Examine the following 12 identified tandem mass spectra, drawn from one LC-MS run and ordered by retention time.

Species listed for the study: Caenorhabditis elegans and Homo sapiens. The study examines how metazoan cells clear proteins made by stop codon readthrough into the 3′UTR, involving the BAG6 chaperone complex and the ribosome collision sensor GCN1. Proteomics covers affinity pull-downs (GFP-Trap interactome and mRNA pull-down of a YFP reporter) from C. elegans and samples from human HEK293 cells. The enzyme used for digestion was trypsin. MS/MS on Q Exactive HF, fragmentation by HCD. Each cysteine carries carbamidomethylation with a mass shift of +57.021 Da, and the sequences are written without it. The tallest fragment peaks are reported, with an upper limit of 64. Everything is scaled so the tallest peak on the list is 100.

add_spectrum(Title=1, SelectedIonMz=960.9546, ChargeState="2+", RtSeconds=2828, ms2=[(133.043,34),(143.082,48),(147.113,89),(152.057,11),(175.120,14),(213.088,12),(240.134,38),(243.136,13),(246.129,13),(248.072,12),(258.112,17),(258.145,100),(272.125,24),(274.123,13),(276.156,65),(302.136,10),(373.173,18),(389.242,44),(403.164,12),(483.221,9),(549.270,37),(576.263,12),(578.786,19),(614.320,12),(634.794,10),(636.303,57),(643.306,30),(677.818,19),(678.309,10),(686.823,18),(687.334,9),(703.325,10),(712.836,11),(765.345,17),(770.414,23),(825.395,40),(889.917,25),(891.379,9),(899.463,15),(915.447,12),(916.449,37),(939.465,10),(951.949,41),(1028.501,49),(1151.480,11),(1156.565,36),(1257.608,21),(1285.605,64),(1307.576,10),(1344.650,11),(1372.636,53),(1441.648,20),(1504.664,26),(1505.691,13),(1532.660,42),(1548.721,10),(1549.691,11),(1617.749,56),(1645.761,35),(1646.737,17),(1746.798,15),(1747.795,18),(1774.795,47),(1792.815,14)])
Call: AAETQLREEQESCLEK [99%]
Interpreted peaks: y1 (147.113); y2 (276.156); y3 (389.242); y4 (549.270); y5 (636.303); y6 (765.345); y9 (1151.480); y12 (1548.721); y13^2+ (825.395); y14^2+ (889.917); b2 (143.082); b3 (272.125); b4 (373.173); b6 (614.320); b7 (770.414); b8 (899.463); b9 (1028.501); b10 (1156.565); b10^2+ (578.786); b11 (1285.605); b11^2+ (643.306); b12 (1372.636); b12^2+ (686.823); b13 (1532.660); b14 (1645.761); b15 (1774.795); y2-H2O (258.145); b5-H2O (483.221); b11-NH3^2+ (634.794); b12-H2O^2+ (677.818); b12-NH3^2+ (678.309); a11 (1257.608); a12 (1344.650); a13 (1504.664); a14 (1617.749); a15 (1746.798); parent-H2O^2+ (951.949); internal LE (243.136); internal CL-CO (246.129); internal SC (248.072); internal CL (274.123); internal AET (302.136); internal CLE (403.164); Imm-C(cam) (133.043); a15 isotope (1747.795)

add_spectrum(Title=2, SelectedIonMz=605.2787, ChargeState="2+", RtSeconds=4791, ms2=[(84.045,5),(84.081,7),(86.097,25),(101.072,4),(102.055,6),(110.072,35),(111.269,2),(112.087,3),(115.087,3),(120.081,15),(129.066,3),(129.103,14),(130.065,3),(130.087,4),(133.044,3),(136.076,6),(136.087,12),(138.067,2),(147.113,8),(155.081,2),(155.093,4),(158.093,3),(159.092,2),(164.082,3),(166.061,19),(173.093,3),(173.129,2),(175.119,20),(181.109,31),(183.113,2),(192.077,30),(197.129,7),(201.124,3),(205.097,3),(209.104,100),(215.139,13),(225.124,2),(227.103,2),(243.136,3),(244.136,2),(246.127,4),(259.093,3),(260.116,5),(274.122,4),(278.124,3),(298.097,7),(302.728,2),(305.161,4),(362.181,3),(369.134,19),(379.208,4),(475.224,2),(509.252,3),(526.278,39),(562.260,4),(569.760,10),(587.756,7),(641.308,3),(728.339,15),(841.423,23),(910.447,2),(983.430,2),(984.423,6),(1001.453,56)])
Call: AHCLSDFGFR [99%]
Interpreted peaks: y1 (175.119); y3 (379.208); y4 (526.278); y5 (641.308); y6 (728.339); y7 (841.423); y8 (1001.453); y9^2+ (569.760); b2 (209.104); b3 (369.134); y1-NH3 (158.093); y2-NH3 (305.161); y3-NH3 (362.181); y4-NH3 (509.252); y8-NH3 (984.423); a2 (181.109); internal LS-CO (173.129); internal LS-H2O (183.113); internal LS (201.124); internal FG (205.097); internal CL-CO (246.127); internal CL (274.122); internal HC (298.097); Imm-L/I (86.097); Imm-H (110.072); Imm-R-NH3 (112.087); Imm-F (120.081); Imm-C(cam) (133.044)

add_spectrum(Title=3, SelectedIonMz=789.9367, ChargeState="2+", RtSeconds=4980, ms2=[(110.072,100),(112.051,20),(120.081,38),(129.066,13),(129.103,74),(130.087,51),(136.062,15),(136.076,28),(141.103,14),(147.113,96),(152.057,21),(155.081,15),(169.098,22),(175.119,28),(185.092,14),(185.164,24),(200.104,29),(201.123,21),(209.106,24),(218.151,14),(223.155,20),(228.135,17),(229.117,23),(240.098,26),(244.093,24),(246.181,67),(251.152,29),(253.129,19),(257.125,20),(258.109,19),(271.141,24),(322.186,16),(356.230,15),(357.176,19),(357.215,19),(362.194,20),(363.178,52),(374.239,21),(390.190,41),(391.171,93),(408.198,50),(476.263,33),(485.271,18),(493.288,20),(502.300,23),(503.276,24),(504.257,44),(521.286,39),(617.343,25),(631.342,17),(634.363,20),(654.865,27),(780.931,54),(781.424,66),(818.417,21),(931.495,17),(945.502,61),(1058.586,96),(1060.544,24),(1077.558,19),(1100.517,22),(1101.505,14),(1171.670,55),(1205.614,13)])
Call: QAAHIISNLEQQVK [99%]
Interpreted peaks: y1 (147.113); y2 (246.181); y3 (374.239); y4 (502.300); y5 (631.342); y8 (945.502); y9 (1058.586); y10 (1171.670); y11^2+ (654.865); b2 (200.104); b3 (271.141); b4 (408.198); b5 (521.286); b6 (634.363); b10 (1077.558); b11 (1205.614); y1-H2O (129.103); y1-NH3 (130.087); y3-H2O (356.230); y3-NH3 (357.215); y4-NH3 (485.271); b3-H2O (253.129); b4-H2O (390.190); b4-NH3 (391.171); b5-H2O (503.276); b5-NH3 (504.257); b6-NH3 (617.343); b8-NH3 (818.417); b9-NH3 (931.495); b10-NH3 (1060.544); a5 (493.288); parent-H2O^2+ (780.931); parent-NH3^2+ (781.424); internal IS (201.123); internal AH (209.106); internal HI-CO (223.155); internal NL (228.135); internal EQ-H2O (240.098); internal HI (251.152); internal QQ (257.125); internal EQ (258.109); internal AHI (322.186); internal NLE (357.176); Imm-H (110.072)

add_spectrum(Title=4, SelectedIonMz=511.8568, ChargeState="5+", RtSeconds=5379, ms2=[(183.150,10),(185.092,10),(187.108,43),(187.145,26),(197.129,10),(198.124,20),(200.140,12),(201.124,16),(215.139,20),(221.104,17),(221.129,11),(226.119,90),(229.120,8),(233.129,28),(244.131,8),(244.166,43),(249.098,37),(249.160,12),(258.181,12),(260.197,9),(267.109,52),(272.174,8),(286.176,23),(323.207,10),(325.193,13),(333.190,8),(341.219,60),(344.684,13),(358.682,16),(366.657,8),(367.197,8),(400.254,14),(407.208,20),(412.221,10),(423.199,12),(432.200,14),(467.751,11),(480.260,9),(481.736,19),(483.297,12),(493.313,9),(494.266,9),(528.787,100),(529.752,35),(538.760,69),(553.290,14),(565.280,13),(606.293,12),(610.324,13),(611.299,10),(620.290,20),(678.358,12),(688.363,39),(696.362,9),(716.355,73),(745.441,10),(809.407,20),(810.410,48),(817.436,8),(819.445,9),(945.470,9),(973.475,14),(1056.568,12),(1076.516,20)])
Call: EHPDRDLVNYPYPARPMYPPK [99%]
Interpreted peaks: y2 (244.166); y3 (341.219); y8^2+ (480.260); y9 (1056.568); y9^2+ (528.787); y10^2+ (610.324); y20^3+ (809.407); b2 (267.109); b7^2+ (432.200); b8^2+ (481.736); b9 (1076.516); b9^2+ (538.760); b10^2+ (620.290); y3-H2O (323.207); y4-NH3^2+ (244.131); b2-H2O (249.098); b6-H2O^2+ (366.657); b7-H2O^2+ (423.199); b9-H2O^2+ (529.752); internal DL-CO (201.124); internal DL (229.120); internal PARPM (553.290); internal PARPMY (716.355)

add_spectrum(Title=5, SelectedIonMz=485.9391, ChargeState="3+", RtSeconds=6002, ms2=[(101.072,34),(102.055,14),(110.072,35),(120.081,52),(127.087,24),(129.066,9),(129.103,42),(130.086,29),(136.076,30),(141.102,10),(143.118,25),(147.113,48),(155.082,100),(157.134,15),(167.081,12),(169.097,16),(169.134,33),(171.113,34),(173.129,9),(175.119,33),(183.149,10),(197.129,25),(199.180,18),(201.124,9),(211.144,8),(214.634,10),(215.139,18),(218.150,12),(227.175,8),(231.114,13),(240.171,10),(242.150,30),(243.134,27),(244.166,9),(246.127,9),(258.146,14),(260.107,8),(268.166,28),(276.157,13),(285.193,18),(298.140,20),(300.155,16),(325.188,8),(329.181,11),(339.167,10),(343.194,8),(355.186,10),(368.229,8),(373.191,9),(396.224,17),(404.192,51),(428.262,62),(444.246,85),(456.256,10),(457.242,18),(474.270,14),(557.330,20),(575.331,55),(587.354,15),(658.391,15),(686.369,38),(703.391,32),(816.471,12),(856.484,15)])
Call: QMLLGPSAAIQQAK [99%]
Interpreted peaks: y1 (147.113); y2 (218.150); y4 (474.270); y5 (587.354); y6 (658.391); y8 (816.471); b2 (260.107); b3 (373.191); y1-H2O (129.103); y1-NH3 (130.086); y2-NH3 (201.124); y3-NH3 (329.181); y4-H2O (456.256); y4-NH3 (457.242); b3-H2O (355.186); a1 (101.072)

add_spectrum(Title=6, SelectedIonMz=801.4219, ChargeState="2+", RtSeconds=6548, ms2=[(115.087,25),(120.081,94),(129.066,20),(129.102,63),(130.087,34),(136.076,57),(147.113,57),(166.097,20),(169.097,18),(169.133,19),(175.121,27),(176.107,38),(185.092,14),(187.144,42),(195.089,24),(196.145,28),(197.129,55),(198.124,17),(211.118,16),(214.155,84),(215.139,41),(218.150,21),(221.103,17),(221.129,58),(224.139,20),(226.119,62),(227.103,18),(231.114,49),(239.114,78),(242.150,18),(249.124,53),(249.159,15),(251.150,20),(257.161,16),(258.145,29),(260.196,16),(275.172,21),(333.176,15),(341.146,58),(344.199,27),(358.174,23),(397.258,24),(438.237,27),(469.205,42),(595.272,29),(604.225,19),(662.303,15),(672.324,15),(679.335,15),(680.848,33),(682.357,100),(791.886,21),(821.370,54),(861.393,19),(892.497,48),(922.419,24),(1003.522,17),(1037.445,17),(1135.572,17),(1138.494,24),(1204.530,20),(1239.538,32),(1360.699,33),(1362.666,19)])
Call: QLPQDQPLPFYQK [99%]
Interpreted peaks: y1 (147.113); y2 (275.172); y3 (438.237); y5 (682.357); y7 (892.497); y9 (1135.572); y11 (1360.699); y11^2+ (680.848); b2 (242.150); y1-H2O (129.102); y1-NH3 (130.087); y2-H2O (257.161); y2-NH3 (258.145); y8-NH3 (1003.522); b2-H2O (224.139); a2 (214.155); internal PQD (341.146); internal PQDQ (469.205); Imm-F (120.081); Imm-Y (136.076)

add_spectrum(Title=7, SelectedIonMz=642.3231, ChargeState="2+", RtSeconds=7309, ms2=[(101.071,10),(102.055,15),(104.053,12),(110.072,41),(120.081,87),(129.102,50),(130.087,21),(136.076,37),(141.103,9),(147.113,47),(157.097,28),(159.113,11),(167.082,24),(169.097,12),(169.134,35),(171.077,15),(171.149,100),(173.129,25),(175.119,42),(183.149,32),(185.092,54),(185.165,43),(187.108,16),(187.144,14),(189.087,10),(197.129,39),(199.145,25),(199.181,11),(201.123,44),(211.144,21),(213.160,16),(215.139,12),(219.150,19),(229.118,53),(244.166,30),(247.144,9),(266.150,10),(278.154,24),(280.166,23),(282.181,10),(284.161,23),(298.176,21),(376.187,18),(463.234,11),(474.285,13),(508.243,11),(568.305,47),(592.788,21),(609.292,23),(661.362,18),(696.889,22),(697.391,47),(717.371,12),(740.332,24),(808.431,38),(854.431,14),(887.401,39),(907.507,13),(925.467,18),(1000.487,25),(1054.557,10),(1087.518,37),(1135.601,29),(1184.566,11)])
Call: VPSLFMTTEMK [99%]
Interpreted peaks: y1 (147.113); y2 (278.154); y4 (508.243); y5 (609.292); y6 (740.332); y7 (887.401); y8 (1000.487); y9 (1087.518); y10 (1184.566); y10^2+ (592.788); b2 (197.129); b3 (284.161); y1-H2O (129.102); y1-NH3 (130.087); b3-H2O (266.150); a2 (169.134); internal PSL-H2O (280.166); internal PSL (298.176); Imm-E (102.055); Imm-M (104.053); Imm-F (120.081)

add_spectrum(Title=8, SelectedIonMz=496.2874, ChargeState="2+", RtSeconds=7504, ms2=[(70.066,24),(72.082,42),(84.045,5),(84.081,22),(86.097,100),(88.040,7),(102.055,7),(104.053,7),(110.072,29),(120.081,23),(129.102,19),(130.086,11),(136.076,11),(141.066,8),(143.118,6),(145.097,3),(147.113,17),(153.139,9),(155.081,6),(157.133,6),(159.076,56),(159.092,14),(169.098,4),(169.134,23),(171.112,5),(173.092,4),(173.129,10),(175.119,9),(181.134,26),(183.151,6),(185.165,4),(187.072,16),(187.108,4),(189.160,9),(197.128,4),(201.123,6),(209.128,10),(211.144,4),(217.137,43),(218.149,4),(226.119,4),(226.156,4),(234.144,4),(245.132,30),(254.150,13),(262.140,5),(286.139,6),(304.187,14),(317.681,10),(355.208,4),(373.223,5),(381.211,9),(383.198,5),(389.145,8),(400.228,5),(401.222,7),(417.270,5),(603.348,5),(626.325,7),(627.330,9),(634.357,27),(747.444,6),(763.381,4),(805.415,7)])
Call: IMIPGVFSK [99%]
Interpreted peaks: y1 (147.113); y2 (234.144); y3 (381.211); y6 (634.357); y6^2+ (317.681); y7 (747.444); b2 (245.132); y1-H2O (129.102); y1-NH3 (130.086); a2 (217.137); internal PG (155.081); internal IP-CO (183.151); internal IP (211.144); internal PGV (254.150); internal PGVF (401.222); Imm-P (70.066); Imm-V (72.082); Imm-K-NH3 (84.081); Imm-L/I (86.097); Imm-M (104.053); Imm-F (120.081)

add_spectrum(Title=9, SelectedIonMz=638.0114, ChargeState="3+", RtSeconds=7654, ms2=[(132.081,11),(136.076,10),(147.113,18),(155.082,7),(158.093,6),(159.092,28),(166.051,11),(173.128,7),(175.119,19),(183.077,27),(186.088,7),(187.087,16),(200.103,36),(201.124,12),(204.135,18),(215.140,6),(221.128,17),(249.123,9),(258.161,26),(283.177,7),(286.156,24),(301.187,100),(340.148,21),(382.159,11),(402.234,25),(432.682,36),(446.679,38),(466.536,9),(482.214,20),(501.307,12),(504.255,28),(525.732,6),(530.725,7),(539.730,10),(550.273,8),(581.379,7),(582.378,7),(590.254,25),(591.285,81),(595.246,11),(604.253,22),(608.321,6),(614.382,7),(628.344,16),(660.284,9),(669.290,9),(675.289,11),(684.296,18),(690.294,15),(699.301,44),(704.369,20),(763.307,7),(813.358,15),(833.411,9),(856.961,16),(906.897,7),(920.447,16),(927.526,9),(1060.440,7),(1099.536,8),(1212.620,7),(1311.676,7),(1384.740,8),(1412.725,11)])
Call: AQEDELRSIANAIVTPGK [90%]
Interpreted peaks: y1 (147.113); y2 (204.135); y3 (301.187); y4 (402.234); y5 (501.307); y6 (614.382); y16^2+ (856.961); b2 (200.103); y3-H2O (283.177); b2-NH3 (183.077)

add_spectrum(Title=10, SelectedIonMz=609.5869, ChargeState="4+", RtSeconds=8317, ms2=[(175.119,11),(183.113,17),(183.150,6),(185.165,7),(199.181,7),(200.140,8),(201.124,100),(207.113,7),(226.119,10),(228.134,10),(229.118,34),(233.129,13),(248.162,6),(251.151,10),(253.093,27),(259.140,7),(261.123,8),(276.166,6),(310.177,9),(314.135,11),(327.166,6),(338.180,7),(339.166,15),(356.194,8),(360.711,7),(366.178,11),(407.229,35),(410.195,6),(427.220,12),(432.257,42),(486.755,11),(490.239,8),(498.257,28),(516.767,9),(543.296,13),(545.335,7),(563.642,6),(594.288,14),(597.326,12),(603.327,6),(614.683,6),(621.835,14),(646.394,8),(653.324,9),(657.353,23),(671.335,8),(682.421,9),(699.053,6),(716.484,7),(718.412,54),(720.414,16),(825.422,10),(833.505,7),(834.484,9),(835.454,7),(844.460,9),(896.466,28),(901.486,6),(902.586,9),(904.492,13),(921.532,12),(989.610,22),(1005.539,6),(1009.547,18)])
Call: DIIHDPGRGAPLAIIAFRDPYK [90%]
Interpreted peaks: y2 (310.177); y3 (407.229); y6 (825.422); y7 (896.466); y8 (1009.547); y17^2+ (921.532); y17^3+ (614.683); b2 (229.118); b5 (594.288); b10^2+ (516.767); b12^2+ (621.835); b13^2+ (657.353); a2 (201.124); internal GAP (226.119); internal IHD (366.178); internal AFRD (490.239)

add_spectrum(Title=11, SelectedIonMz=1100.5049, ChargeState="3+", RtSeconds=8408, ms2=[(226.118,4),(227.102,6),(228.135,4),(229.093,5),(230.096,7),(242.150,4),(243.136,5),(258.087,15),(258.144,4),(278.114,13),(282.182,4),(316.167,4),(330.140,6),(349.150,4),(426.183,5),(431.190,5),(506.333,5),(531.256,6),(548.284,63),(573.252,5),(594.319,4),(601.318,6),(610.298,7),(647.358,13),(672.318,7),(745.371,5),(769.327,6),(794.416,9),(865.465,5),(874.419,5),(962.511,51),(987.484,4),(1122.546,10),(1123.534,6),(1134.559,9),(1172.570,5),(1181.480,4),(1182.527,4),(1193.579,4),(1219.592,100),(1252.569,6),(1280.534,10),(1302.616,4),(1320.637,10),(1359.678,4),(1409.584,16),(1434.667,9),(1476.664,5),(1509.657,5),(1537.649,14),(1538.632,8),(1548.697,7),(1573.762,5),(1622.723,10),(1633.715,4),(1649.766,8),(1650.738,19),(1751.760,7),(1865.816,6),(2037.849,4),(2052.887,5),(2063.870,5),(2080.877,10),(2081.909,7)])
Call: YNADSETDREVEQITNNTPCPAFVPFER [99%]
Interpreted peaks: y3^2+ (226.118); y4 (548.284); y5 (647.358); y6 (794.416); y7 (865.465); y8 (962.511); y9 (1122.546); y10 (1219.592); y10^2+ (610.298); y11 (1320.637); y12 (1434.667); y13 (1548.697); y14 (1649.766); b2 (278.114); b3 (349.150); b10 (1181.480); b11 (1280.534); b12 (1409.584); b13 (1537.649); b13^2+ (769.327); b14 (1650.738); b15 (1751.760); b16 (1865.816); b18 (2080.877); y4-NH3 (531.256); y11-H2O (1302.616); y20-H2O^2+ (1193.579); b14-NH3 (1633.715); b18-NH3 (2063.870); a14 (1622.723); internal NN (229.093); internal QI (242.150); internal PAF (316.167); internal TNN (330.140); internal PCPA (426.183); internal TNNT (431.190); internal PCPAF (573.252); internal PCPAFV (672.318)

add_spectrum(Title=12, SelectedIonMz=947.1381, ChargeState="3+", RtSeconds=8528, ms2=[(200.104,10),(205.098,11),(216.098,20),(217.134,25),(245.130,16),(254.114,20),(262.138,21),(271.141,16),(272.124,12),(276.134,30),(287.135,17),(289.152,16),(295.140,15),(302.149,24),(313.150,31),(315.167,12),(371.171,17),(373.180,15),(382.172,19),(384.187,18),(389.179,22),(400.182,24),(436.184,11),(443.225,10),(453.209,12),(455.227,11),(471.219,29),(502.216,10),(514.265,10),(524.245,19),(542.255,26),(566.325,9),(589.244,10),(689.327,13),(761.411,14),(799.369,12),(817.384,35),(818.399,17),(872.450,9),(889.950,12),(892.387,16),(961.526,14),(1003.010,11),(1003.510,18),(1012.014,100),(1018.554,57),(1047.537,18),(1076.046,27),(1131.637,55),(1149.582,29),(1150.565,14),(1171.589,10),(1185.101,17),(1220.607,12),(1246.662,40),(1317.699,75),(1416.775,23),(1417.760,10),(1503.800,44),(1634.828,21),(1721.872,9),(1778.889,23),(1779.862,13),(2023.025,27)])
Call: SPSQAAFGAPFGSMSVADLGSLTRLEDK [99%]
Interpreted peaks: y2 (262.138); y6 (761.411); y8 (961.526); y9 (1018.554); y10 (1131.637); y10^2+ (566.325); y11 (1246.662); y12 (1317.699); y13 (1416.775); y14 (1503.800); y15 (1634.828); y16 (1721.872); y17 (1778.889); y17^2+ (889.950); y19 (2023.025); y19^2+ (1012.014); y20^2+ (1047.537); y21^2+ (1076.046); y22^2+ (1149.582); y23^2+ (1185.101); y24^2+ (1220.607); b3 (272.124); b4 (400.182); b5 (471.219); b6 (542.255); b7 (689.327); b9 (817.384); y19-H2O^2+ (1003.010); y19-NH3^2+ (1003.510); b3-H2O (254.114); b4-H2O (382.172); b5-H2O (453.209); b6-H2O (524.245); b9-H2O (799.369); a5 (443.225); a6 (514.265); internal QA (200.104); internal FG (205.098); internal SQ (216.098); internal PF-CO (217.134); internal PF (245.130); internal QAA (271.141); internal AFG (276.134); internal SQA (287.135); internal PSQ-H2O (295.140); internal PFG (302.149); internal PSQ (313.150); internal PSQA (384.187); internal PFGS (389.179); internal PSQAA (455.227)